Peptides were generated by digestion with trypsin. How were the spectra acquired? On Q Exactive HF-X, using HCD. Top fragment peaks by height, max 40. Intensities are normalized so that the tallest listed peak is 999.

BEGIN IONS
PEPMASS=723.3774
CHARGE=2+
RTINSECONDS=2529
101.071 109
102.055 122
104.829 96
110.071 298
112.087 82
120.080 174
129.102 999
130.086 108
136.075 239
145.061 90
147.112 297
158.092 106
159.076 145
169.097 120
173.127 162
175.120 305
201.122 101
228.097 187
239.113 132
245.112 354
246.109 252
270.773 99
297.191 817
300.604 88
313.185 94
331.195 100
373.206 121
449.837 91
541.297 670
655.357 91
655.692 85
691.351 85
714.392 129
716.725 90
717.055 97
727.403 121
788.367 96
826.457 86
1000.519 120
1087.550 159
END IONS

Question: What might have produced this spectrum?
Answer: TGSISSSVSVPAKPE (99%)

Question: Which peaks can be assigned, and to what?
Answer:
- 245.112: y(2)
- 373.206: y(3)
- 541.297: y(5)
- 727.403: y(7)
- 826.457: y(8)
- 1000.519: y(10)
- 1087.550: y(11)
- 159.076: b(2)
- 246.109: b(3)
- 228.097: b(3)-H2O
- 788.367: b(9)-H2O
- 297.191: int(PAK)
- 102.055: E immonium

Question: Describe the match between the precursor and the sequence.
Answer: Error in ppm: -0.5 (calculated m/z 723.3777).

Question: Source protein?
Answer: Zinc finger CCCH domain-containing protein 14 (ZC3H14, Q6PJT7), residues 325 to 339.

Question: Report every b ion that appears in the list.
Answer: b2 and b3.